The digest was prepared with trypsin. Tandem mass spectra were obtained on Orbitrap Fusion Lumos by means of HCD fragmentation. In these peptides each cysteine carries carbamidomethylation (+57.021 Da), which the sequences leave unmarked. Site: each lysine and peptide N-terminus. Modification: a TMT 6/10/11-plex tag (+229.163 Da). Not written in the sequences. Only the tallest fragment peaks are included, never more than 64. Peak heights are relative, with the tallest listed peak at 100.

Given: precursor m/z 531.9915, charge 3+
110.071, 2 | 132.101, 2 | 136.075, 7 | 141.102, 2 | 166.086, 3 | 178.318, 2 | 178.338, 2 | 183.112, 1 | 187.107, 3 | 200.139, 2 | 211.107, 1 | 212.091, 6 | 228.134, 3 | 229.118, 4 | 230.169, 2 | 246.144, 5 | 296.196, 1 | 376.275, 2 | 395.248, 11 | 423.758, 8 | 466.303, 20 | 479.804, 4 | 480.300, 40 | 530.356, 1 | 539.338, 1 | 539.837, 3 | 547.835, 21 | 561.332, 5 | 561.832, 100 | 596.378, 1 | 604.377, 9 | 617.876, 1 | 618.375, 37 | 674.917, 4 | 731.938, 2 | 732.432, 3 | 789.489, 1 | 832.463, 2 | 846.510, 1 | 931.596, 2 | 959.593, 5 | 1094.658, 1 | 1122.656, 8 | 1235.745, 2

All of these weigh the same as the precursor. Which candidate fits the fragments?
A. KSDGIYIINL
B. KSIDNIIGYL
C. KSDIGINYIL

Candidate A. Matches (b and y ions) = 14 for A, 2 for B and 6 for C.

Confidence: near certain
Peak annotations: y1 = 132.10 | immonium Y = 136.08 | y2-H2O = 228.13 | y2-NH3 = 229.12 | tag ion = 230.17 | y2 = 246.14 | b3^2+ = 395.25 | b4^2+ = 423.76 | b5^2+ = 480.30 | b6^2+ = 561.83 | b7^2+ = 618.38 | b8^2+ = 674.92 | b9^2+ = 731.94 | b3 = 789.49 | b4 = 846.51 | a5 = 931.60 | b5 = 959.59 | a6 = 1094.66 | b6 = 1122.66 | b7 = 1235.75